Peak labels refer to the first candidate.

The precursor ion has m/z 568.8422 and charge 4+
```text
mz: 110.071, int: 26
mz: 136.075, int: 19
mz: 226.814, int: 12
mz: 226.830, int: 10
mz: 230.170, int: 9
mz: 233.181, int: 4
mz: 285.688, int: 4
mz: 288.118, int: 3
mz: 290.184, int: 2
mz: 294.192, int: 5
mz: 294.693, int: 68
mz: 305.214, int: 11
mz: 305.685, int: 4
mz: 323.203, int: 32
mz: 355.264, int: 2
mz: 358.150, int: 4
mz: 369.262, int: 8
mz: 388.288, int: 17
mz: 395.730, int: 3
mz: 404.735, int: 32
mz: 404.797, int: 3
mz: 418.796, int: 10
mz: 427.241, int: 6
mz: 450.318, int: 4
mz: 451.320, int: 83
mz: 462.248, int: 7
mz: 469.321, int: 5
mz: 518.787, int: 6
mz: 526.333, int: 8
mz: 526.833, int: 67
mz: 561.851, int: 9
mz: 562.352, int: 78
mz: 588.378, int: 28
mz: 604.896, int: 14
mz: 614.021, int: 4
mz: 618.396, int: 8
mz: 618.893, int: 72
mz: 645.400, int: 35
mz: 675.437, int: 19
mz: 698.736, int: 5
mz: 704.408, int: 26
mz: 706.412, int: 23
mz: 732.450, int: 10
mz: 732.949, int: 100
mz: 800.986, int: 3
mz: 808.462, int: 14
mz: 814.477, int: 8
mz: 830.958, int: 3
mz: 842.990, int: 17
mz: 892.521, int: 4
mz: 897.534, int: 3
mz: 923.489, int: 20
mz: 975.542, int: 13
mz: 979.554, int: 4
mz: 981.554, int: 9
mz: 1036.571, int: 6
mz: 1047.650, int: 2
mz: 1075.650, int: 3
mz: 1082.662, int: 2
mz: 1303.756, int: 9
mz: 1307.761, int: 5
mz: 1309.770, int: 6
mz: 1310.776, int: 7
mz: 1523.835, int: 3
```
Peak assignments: 451.320 -> y1 +K[TMTpro], 588.378 -> y2 +H, 294.693 -> y2 2+, 645.400 -> y3 +G, 323.203 -> y3 2+, 808.462 -> y4 +Y, 404.735 -> y4 2+, 923.489 -> y5 +D, 462.248 -> y5 2+, 1036.571 -> y6 +L, 518.787 -> y6 2+, 369.262 -> b1 2+ +[TMTpro]-K[TMTpro], 418.796 -> b2 2+ +V, 469.321 -> b3 2+ +T, 526.833 -> b4 2+ +D, 562.352 -> b5 2+ +A, 618.893 -> b6 2+ +L, 675.437 -> b7 2+ +L, 732.949 -> b8 2+ +D, 814.477 -> b9 2+ +Y, 842.990 -> b10 2+ +G, 288.118 -> TDA internal, 358.150 -> YGH internal, 110.071 -> H immonium, 136.075 -> Y immonium, 305.214 -> intact tag
Best hit: [TMTpro]-K[TMTpro]VTDALLDYGHK[TMTpro]
Certainty: confident
Elemental formula: C85[13C]21H173N19[15N]6O28; Calculated mass: 2271.3409 Da; Backbone bonds with an ion: 11 of 11; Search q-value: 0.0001; Precursor neutral mass: 2271.340 Da; Residues whose order the peaks leave open: none

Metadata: Protein digestion was performed with trypsin. The instrument was Orbitrap Fusion Lumos.